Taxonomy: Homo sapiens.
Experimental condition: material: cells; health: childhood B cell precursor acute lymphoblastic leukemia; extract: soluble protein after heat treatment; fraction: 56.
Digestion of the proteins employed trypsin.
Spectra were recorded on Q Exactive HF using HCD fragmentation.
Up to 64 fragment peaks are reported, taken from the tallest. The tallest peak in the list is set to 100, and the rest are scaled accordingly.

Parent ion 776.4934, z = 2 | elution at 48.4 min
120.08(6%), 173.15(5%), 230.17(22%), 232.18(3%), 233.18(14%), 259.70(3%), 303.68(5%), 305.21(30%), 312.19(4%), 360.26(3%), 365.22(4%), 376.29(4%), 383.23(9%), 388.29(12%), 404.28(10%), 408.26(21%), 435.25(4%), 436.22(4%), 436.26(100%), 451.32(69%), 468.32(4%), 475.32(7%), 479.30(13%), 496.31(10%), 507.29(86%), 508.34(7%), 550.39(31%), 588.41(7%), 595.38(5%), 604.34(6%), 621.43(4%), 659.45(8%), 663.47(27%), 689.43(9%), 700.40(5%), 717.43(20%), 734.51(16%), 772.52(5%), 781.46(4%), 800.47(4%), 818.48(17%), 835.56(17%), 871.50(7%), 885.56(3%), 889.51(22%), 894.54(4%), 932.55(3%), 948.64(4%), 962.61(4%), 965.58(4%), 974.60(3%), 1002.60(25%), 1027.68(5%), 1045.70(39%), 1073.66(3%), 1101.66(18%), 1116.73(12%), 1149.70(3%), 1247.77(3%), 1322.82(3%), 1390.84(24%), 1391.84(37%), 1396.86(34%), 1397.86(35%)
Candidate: [+304.2071]-MAPLTALVK[+304.2071], probability 0.99
Modifications: a TMTpro tag on the N-terminus and a TMTpro tag on K9
Elemental formula: C59[13C]14H128N12[15N]4O17S
Theoretical neutral mass: 1550.9715 Da
Error: +0.5 ppm
Matched intensity: 67%
Cleavages seen: 8 of 8
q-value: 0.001
From protein: DNA-dependent protein kinase catalytic subunit (PRKDC, P78527)
Cleavage: one end was not made by the enzyme
Order taken from the database: none
Matched peaks:
m/z 305.21: intact tag
m/z 312.19: int. PLT
m/z 383.23: int. APLT
m/z 408.26: a1
m/z 436.26: b1
m/z 451.32: y1
m/z 479.30: a2
m/z 496.31: int. PLTAL
m/z 507.29: b2
m/z 550.39: y2
m/z 595.38: int. PLTALV
m/z 604.34: b3
m/z 663.47: y3
m/z 689.43: a4
m/z 717.43: b4
m/z 734.51: y4
m/z 800.47: b5-H2O
m/z 818.48: b5
m/z 835.56: y5
m/z 871.50: b6-H2O
m/z 889.51: b6
m/z 948.64: y6
m/z 974.60: a7
m/z 1002.60: b7
m/z 1027.68: y7-H2O
m/z 1045.70: y7
m/z 1073.66: a8
m/z 1101.66: b8
m/z 1116.73: y8